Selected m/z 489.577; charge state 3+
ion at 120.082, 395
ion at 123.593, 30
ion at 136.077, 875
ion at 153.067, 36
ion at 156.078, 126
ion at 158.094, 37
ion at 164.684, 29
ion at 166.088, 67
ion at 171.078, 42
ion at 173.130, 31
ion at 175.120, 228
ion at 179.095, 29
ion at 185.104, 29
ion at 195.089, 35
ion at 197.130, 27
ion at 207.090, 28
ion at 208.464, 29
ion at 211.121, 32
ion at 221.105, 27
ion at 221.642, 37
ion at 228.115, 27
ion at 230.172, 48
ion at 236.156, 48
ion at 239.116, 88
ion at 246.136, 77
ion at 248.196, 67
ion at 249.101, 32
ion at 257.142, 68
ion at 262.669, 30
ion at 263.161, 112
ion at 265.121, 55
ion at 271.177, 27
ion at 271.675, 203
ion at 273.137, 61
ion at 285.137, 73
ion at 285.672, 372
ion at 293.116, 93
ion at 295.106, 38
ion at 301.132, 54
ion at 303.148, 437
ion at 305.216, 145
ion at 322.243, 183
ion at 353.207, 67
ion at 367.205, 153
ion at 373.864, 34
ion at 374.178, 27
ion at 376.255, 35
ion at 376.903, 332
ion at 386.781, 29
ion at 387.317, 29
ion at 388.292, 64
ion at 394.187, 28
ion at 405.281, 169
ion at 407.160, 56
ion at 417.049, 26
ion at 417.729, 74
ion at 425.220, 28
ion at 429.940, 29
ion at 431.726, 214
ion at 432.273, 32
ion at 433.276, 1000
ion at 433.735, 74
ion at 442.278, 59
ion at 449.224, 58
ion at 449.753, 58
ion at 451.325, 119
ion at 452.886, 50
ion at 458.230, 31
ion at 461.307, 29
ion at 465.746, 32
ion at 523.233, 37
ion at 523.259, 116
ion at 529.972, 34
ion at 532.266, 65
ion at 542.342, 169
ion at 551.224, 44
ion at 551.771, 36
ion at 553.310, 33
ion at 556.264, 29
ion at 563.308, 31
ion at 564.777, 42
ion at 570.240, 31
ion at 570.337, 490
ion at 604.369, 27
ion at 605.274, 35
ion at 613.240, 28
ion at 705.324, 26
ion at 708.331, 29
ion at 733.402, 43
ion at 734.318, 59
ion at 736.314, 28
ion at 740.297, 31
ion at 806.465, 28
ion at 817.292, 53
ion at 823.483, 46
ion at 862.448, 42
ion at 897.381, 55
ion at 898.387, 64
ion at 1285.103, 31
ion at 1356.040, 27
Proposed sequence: [TMTpro]-QHYENSTHF (confidence 0.99)
Modified residues: a TMTpro tag on the N-terminus | Chemical formula: C59[13C]7H92N16[15N]2O20 | Calculated mass: 1465.6911 Da | Bonds covered: 7 of 8 | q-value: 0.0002 | Source protein: Calcium/manganese antiporter SLC30A10 (Slc30a10, Q3UVU3) | Location: 462-470 | Residues the ladder does not order: N5-S6
Labelled peaks:
120.082,Imm-F
136.077,Imm-Y
166.088,y_1
211.121,internal TH-CO
221.105,internal TH-H2O
239.116,internal TH
265.121,internal YE-CO
273.137,internal HY-CO
285.137,y_2-H2O
285.672,b_2^2
293.116,internal YE
301.132,internal HY
303.148,y_2
305.216,cleaved tag
367.205,b_3^2
405.281,a_1
407.160,internal YEN
431.726,b_4^2
433.276,b_1
523.259,b_6-H2O^2
532.266,b_6^2
542.342,a_2
553.310,b_2-NH3
570.337,b_2
605.274,y_5
733.402,b_3
734.318,y_6
862.448,b_4
897.381,y_7

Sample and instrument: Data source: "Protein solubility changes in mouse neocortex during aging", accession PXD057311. Biological source: Mus musculus. Recorded for this sample: run type: fraction series; material: neocortex; fraction: basic pH fraction 42. Enzyme used for proteolysis: trypsin. For these measurements the instrument was Orbitrap Exploris 480 and fragmentation was done by HCD.